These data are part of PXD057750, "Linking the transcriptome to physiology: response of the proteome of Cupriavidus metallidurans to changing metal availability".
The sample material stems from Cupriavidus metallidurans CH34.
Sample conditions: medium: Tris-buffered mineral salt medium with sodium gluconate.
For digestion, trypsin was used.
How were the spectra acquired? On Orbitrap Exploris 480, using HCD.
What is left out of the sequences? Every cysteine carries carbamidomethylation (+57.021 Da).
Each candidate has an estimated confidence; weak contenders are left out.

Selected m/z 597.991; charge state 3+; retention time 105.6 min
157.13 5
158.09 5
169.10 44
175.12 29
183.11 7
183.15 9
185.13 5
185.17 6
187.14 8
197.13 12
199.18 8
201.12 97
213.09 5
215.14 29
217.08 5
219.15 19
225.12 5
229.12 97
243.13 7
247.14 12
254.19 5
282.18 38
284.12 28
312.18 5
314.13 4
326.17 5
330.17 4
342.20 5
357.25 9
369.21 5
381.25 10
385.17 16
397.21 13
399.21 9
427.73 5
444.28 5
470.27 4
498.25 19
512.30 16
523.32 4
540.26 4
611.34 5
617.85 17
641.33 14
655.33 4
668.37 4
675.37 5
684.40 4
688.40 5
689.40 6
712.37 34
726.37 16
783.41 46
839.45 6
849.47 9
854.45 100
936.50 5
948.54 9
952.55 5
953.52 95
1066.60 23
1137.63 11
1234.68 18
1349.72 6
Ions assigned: 175.12 [y1 +R]; 312.18 [y2 +H]; 399.21 [y3 +S]; 512.30 [y4 +L]; 641.33 [y5 +E]; 712.37 [y6 +A]; 783.41 [y7 +A]; 854.45 [y8 +A]; 427.73 [y8++]; 953.52 [y9 +V]; 1066.60 [y10 +I]; 1137.63 [y11 +A]; 1234.68 [y12 +P]; 617.85 [y12++]; 1349.72 [y13 +D]; 675.37 [y13++]; 229.12 [b2 +VE]; 342.20 [b3 +I]; 655.33 [b6 +TDP]; 726.37 [b7 +A]; 839.45 [b8 +I]; 158.09 [y1-NH3]; 936.50 [y9-NH3]; 540.26 [b5-H2O]; 201.12 [a2]; 157.13 [int. AI-CO]; 169.10 [int. PA]; 185.13 [int. AI]; 187.14 [int. IT-CO]; 197.13 [int. IT-H2O]; 215.14 [int. IT]; 217.08 [int. TD]; 225.12 [int. EI-H2O]; 243.13 [int. EI]; 282.18 [int. PAI]; 284.12 [int. DPA]; 314.13 [int. TDP]; 330.17 [int. ITD]; 381.25 [int. PAIV]; 385.17 [int. TDPA]; 397.21 [int. DPAI]; 523.32 [int. PAIVAA]
Assignment: VEITDPAIVAAAELSHR (0.99)
PTMs: none; Calculated monoisotopic mass: 1790.9527 Da; Share of listed intensity explained: 85%; Bonds covered: 15 of 16; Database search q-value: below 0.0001; Protein: Chaperone protein ClpB (clpB, Q1LLY8); Taxon: Cupriavidus metallidurans; Measured neutral mass: 1790.951 Da; Residues the ladder does not order: V1-E2